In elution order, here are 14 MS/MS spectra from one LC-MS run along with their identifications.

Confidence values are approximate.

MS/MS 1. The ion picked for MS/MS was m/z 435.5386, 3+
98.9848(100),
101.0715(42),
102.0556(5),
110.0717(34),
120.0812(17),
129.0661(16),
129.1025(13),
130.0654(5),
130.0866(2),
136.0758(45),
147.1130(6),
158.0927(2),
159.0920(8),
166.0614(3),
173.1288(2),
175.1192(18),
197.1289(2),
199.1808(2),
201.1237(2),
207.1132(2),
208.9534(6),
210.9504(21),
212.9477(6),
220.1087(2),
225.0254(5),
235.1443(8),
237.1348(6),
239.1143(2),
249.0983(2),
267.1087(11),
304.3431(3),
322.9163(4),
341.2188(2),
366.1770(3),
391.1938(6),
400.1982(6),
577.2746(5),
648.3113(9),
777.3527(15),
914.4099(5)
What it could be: {"GAYVHEAWSER": "high, 99%"}
Fragment assignments: y1 175.12, y4 577.27, y5 648.31, y6 777.35, b2 129.07, b4 391.19, b8 914.41, y1-NH3 158.09, a2 101.07, VH internal 237.13, HE-CO internal 239.11, HE-H2O internal 249.10, HE internal 267.11, VHE internal 366.18, YVH internal 400.20, imm(E) 102.06, imm(H) 110.07, imm(Y) 136.08, imm(W) 159.09

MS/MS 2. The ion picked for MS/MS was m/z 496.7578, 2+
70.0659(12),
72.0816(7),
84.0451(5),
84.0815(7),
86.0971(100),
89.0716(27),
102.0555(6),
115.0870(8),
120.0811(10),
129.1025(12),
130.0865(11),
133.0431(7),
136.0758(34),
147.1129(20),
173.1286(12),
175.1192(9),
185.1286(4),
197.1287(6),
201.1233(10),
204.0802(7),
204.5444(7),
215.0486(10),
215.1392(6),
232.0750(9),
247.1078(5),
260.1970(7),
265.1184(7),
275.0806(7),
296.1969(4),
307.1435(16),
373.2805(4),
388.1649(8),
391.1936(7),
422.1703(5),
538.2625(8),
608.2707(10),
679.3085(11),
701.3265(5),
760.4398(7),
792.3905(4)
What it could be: {"LSLASVDC(+57.02)K": "high, 99%"}
Fragment assignments: y1 147.11, y2 307.14, y3 422.17, y5 608.27, y6 679.31, y7 792.39, b2 201.12, y1-H2O 129.10, y1-NH3 130.09, b3-H2O 296.20, a2 173.13, LA internal 185.13, imm(V) 72.08, imm(K-NH3) 84.08, imm(L/I) 86.10, imm(C(cam)) 133.04

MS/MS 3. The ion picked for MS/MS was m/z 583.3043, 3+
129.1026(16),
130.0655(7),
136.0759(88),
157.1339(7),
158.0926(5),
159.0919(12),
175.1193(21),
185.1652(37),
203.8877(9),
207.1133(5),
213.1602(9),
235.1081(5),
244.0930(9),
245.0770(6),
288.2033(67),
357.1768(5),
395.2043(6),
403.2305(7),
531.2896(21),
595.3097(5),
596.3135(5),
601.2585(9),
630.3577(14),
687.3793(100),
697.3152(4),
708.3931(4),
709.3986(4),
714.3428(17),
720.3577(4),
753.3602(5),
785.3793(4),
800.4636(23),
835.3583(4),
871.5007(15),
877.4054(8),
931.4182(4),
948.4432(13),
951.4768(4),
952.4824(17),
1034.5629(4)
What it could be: {"NNKDEIYAIGVQDLR": "high, 99%"}
Fragment assignments: y1 175.12, y2 288.20, y3 403.23, y4 531.29, y5 630.36, y6 687.38, y7 800.46, y8 871.50, y9 1034.56, b5 601.26, b6 714.34, b7 877.41, b8 948.44, y1-NH3 158.09, b6-NH3 697.32, b8-NH3 931.42, YA-CO internal 207.11, YA internal 235.11, QD internal 244.09, DE internal 245.08, QDL internal 357.18, imm(Y) 136.08

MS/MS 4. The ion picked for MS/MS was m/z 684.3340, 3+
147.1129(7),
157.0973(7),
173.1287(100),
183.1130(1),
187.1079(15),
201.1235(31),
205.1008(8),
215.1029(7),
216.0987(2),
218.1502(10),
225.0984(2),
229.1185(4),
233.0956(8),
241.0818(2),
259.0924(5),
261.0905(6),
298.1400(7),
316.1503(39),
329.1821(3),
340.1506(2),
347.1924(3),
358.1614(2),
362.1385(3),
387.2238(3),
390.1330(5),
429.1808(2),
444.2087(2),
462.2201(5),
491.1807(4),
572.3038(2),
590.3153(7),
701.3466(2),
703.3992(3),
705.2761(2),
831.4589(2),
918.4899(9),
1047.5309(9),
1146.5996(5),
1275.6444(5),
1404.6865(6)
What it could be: {"SLDVTMEEVESQIKDEAK": "high, 99%"}
Fragment assignments: y1 147.11, y2 218.15, y3 347.19, y4 462.22, y5 590.32, y6 703.40, y7 831.46, y8 918.49, y9 1047.53, y10 1146.60, y11 1275.64, y12 1404.69, b2 201.12, b3 316.15, y3-H2O 329.18, y4-H2O 444.21, y5-H2O 572.30, b2-H2O 183.11, b3-H2O 298.14, a2 173.13, DV-CO internal 187.11, TM-CO internal 205.10, DV internal 215.10, SQ internal 216.10, LD internal 229.12, TM internal 233.10, EE-H2O internal 241.08, EE internal 259.09, ME internal 261.09, EEV-H2O internal 340.15, EEV internal 358.16, TME internal 362.14, MEE internal 390.13, TMEE internal 491.18

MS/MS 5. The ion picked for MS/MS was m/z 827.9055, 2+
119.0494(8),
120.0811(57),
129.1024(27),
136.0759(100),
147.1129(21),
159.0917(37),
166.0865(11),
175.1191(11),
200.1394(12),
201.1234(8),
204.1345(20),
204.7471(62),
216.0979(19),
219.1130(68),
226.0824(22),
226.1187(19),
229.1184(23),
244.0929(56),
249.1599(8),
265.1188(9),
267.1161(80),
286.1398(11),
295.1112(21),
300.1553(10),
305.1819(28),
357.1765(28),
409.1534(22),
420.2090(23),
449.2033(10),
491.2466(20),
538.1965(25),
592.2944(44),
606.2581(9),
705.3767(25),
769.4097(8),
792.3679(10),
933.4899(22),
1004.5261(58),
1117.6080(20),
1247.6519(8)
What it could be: {"YMNEIADLITADTGK": "high, 99%"}
Fragment assignments: y1 147.11, y2 204.13, y3 305.18, y4 420.21, y5 491.25, y6 592.29, y7 705.38, y9 933.49, y10 1004.53, y11 1117.61, b2 295.11, b3 409.15, b4 538.20, y1-H2O 129.10, a2 267.12, DL-CO internal 201.12, NE-CO internal 216.10, NE-H2O internal 226.08, DL internal 229.12, NE internal 244.09, IAD internal 300.16, NEI internal 357.18, imm(Y) 136.08

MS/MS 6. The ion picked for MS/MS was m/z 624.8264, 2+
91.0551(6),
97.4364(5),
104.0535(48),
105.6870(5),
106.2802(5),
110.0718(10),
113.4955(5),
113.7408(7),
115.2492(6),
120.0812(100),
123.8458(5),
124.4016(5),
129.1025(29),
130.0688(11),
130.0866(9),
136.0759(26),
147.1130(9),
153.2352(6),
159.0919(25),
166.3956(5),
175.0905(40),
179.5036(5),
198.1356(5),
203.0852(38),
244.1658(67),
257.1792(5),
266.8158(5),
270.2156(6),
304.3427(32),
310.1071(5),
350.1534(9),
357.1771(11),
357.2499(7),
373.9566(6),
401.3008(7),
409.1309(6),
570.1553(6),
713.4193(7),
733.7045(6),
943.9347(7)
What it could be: {"MAFWNELLPK": "high, 99%"}
Fragment assignments: y1 147.11, y2 244.17, y3 357.25, y6 713.42, b2 203.09, b3 350.15, y1-H2O 129.10, y1-NH3 130.09, a2 175.09, NEL internal 357.18, imm(M) 104.05, imm(F) 120.08, imm(W) 159.09

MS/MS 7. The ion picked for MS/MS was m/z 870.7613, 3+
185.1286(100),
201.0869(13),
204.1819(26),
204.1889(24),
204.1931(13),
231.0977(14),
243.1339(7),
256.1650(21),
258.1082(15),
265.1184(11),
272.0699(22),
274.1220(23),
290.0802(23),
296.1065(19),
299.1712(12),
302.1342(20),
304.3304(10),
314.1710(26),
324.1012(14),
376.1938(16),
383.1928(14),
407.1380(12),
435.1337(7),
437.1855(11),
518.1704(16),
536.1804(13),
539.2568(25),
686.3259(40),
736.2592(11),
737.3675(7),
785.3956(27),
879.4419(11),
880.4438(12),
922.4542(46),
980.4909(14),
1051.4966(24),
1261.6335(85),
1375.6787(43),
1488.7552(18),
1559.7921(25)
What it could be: {"AIEC(+57.02)YTEAIALNPLEHVFYSNR": "high, 99%"}
Fragment assignments: y3 376.19, y4 539.26, y5 686.33, y6 785.40, y7 922.45, y10 1261.63, y11 1375.68, y12 1488.76, b2 185.13, b3 314.17, b14 1559.79, EA internal 201.09, TE internal 231.10, IE internal 243.13, AIA internal 256.17, YT internal 265.12, EC(+57.02)-H2O internal 272.07, EC(+57.02) internal 290.08, C(+57.02)Y-CO internal 296.11, ALN internal 299.17, TEA internal 302.13, C(+57.02)Y internal 324.10
Probable co-eluting peptide: LC(+57.02)YVALDFEQEMQTAASSSSLEK, 3+, precursor 869.74. Ions: b2 274.12, b3 437.19, y7 737.37, y9 879.44, y10 980.49

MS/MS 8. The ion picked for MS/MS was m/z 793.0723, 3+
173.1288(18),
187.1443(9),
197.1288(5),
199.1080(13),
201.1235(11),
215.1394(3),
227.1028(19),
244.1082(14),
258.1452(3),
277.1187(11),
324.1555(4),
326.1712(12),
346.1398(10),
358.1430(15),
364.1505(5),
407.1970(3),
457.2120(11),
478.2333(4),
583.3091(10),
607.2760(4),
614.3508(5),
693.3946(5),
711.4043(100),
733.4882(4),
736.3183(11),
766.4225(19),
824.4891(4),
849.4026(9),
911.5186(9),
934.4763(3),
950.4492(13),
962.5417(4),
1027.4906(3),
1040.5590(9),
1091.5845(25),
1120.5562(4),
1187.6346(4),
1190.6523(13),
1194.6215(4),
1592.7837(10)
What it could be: {"VTPEMVKPFLDGLTLEEAMEK": "fairly high, 90%"}
Fragment assignments: y3 407.20, y4 478.23, y5 607.28, y6 736.32, y7 849.40, y8 950.45, y10 1120.56, y14 1592.78, b2 201.12, y2-H2O 258.15, a2 173.13, PEM internal 358.14, PEMV internal 457.21

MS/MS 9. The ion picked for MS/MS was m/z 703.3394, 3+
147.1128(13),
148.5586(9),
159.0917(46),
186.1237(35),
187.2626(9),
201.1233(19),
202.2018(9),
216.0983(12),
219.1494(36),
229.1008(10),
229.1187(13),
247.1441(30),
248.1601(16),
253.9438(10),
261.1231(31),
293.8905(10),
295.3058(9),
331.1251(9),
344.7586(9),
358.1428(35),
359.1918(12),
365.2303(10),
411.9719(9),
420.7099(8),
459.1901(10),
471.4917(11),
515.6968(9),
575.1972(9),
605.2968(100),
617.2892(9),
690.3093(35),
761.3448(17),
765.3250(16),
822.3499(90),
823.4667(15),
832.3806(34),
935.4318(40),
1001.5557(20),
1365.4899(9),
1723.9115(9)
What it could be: {"TNDPYVAALDLIGC(+57.02)PMETK": "high, 99%"}
Fragment assignments: y1 147.11, y2 248.16, y5 605.30, y6 765.33, y7 822.35, y8 935.43, b2 216.10, b3 331.13, b6 690.31, b7 761.34, b8 832.38, y3-H2O 359.19, LD-CO internal 201.12, PM internal 229.10, LD internal 229.12, PY internal 261.12, PME internal 358.14, PMET internal 459.19

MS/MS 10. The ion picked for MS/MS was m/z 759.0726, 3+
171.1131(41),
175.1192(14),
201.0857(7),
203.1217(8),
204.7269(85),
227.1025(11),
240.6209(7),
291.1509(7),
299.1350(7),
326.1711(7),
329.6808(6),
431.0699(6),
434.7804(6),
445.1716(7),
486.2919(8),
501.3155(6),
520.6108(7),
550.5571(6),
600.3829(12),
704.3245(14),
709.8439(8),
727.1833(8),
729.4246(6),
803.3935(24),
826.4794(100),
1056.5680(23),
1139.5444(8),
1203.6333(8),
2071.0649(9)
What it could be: {"GIVPSNYLEVFTEPEVQVVR": "fairly high, 90%"}
Fragment assignments: y1 175.12, y4 501.32, y5 600.38, y6 729.42, y7 826.48, y9 1056.57, y10 1203.63, b2 171.11, EP internal 227.10, PSN internal 299.14, PEV internal 326.17, PSNYLE internal 704.32

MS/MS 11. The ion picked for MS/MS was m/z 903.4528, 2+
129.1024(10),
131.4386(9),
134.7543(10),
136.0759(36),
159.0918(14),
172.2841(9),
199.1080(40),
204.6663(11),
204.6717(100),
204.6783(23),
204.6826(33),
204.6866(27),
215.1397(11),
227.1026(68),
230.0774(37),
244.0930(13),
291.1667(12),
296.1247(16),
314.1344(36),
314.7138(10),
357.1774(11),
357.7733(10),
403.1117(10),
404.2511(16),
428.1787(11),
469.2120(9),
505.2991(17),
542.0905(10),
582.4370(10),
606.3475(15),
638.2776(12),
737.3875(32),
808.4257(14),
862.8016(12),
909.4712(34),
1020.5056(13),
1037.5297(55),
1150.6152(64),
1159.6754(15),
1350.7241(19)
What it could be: {"DNPESLIQTAMTTLGSK": "high, 99%"}
Fragment assignments: y3 291.17, y4 404.25, y5 505.30, y6 606.35, y7 737.39, y8 808.43, y9 909.47, y10 1037.53, y11 1150.62, y13 1350.72, b2 230.08, y1-H2O 129.10, y10-NH3 1020.51, b6-H2O 638.28, PES-H2O internal 296.12, PES internal 314.13, NPES internal 428.18

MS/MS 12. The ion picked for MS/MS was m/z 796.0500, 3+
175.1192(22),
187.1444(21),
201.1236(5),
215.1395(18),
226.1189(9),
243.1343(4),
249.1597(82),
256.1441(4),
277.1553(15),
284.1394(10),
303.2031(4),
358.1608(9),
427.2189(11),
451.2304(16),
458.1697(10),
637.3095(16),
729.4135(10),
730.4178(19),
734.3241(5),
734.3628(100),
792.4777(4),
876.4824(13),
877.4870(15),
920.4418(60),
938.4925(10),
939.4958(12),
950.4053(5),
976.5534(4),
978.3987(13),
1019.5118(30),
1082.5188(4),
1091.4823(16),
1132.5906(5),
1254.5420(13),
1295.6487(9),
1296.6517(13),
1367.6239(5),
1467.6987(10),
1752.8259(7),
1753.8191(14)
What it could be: {"YIGGDKPGMGDYLVWPWFER": "high, 99%"}
Fragment assignments: y1 175.12, y3 451.23, y3²⁺ 226.12, y4 637.31, y5 734.36, y6 920.44, y7 1019.51, y8 1132.59, y9 1295.65, y11 1467.70, y14 1752.83, b2 277.16, b11 1091.48, b12 1254.54, b13 1367.62, a2 249.16, WP-CO internal 256.14, WP internal 284.14, PGMGD internal 458.17, y9 iso1 1296.65

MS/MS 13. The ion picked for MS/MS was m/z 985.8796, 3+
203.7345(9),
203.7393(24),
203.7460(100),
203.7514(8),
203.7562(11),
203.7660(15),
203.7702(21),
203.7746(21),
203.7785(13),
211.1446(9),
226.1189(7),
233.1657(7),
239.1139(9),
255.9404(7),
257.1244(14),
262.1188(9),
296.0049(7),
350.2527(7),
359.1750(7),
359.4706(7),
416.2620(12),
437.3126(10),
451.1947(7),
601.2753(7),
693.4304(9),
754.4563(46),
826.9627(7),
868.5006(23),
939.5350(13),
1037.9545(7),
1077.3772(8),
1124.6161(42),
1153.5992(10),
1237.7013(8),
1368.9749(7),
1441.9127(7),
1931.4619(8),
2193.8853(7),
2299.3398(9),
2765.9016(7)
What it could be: {"MVQQNPQSLPLLLQQLGQANPQLLQR": "fairly high, 90%"}
Fragment assignments: y3 416.26, y6 754.46, y7 868.50, y8 939.54, y10 1124.62, y11 1237.70, b3 359.18, b5 601.28, GQA internal 257.12, LPLL internal 437.31, PLLLQQ internal 693.43

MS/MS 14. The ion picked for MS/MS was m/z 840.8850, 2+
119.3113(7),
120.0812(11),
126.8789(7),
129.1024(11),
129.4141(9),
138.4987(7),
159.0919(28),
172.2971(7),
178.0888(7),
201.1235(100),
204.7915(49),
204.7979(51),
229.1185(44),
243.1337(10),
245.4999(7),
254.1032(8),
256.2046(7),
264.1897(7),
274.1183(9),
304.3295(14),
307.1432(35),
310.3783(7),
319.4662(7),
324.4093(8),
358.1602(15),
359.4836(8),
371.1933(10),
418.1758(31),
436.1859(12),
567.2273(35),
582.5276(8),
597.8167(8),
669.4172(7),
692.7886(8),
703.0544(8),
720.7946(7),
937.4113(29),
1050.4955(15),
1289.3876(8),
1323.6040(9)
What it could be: {"DLESWIEQLMEC(+57.02)K": "high, 99%"}
Fragment assignments: y2 307.14, y3 436.19, y4 567.23, y7 937.41, y8 1050.50, y10 1323.60, b2 229.12, b3 358.16, y1-H2O 129.10, y3-H2O 418.18, a2 201.12, LE internal 243.13, SW internal 274.12, IEQ internal 371.19, imm(W) 159.09

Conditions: The peptides result from digestion with trypsin. Note that the instrument was Q Exactive.